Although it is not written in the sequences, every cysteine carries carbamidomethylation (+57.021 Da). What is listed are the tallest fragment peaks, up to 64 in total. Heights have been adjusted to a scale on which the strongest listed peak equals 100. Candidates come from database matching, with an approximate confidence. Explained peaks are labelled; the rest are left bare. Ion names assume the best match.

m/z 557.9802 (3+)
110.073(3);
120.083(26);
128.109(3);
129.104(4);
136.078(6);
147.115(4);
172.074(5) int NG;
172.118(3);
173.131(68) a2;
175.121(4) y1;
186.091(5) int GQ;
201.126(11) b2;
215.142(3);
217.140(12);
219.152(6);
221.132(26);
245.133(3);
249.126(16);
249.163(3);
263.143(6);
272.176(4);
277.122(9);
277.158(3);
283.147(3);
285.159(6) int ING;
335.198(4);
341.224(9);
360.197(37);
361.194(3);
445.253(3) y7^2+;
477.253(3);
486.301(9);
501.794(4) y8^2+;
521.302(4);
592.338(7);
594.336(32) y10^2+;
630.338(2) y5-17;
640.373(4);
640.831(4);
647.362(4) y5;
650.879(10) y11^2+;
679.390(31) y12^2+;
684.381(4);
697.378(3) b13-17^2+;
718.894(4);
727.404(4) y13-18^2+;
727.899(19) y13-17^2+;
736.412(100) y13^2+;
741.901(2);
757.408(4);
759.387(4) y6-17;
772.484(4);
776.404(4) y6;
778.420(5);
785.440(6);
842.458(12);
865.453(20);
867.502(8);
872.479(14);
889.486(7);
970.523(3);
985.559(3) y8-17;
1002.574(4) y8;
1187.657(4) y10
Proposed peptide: SINGLGQILETQRSR
Chance of being right: 0.99
Mods: none; Elemental formula: C69H122N24O24; Calculated mass: 1670.9064 Da; Mass error: +7.4 ppm

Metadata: The biological source of the sample is Homo sapiens. For digestion, trypsin was used. Fragmentation type: HCD.